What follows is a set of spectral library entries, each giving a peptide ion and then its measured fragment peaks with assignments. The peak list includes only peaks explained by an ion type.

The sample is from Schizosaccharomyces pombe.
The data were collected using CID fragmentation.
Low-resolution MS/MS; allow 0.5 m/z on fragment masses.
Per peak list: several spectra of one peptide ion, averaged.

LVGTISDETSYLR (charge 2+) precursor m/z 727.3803
353.10	5	b4-H2O
451.30	11	y3
456.20	2	a5
466.10	10	b5-H2O
484.30	4	b5
485.80	2	y8²⁺
538.50	10	y4
553.20	4	b6-H2O
612.60	31	y11-H2O²⁺
639.20	20	y5
768.40	17	y6
797.40	3	b8-H2O
883.40	23	y7
884.60	9	y7+i
970.30	100	y8
1083.50	29	y9
1084.30	4	y9+i
1184.50	5	y10
1241.50	47	y11
1242.60	16	y11+i
1261.60	4	b12-H2O
1279.50	4	b12
Confidence in the match: very strong

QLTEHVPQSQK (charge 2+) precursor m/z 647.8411
587.30	11	y5
588.20	2	y5+i
639.20	100	p-H2O²⁺
691.30	4	b6-NH3
708.30	2	b6
Confidence in the match: very strong

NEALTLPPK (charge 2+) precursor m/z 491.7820
226.20	28	b2-H2O or y2-H2O
244.00	35	b2 or y2
315.10	34	b3
341.20	83	y3
428.40	29	b4
511.20	24	b5-H2O
529.30	18	b5
555.40	54	y5
624.40	35	b6-H2O
642.40	34	b6
643.40	19	b6+i
668.60	58	y6
739.60	100	y7
740.50	21	y7+i
Confidence in the match: very strong

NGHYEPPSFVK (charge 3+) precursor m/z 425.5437
301.20	35	b5²⁺
328.80	23	y6-H2O²⁺
337.90	100	y6²⁺
349.80	31	b6²⁺
398.30	20	b7²⁺
577.30	45	y5
578.40	9	y5+i
580.90	15	y10²⁺
601.30	65	b5
602.30	9	b5+i
674.50	33	y6
698.40	4	b6
Confidence in the match: very strong

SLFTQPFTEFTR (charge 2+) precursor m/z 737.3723
348.20	4	b3
423.20	3	y3
431.30	3	b4-H2O
552.30	3	y4
559.30	16	b5-H2O
577.30	16	b5
578.30	4	b5+i
628.50	15	y10-H2O²⁺
637.40	23	y10²⁺
728.40	24	p-H2O²⁺
897.40	100	y7
898.50	20	y7+i
1025.50	11	y8
1026.50	3	y8+i
1051.60	2	b9
1126.50	10	y9
1127.50	3	y9+i
1273.60	3	y10
Confidence in the match: very strong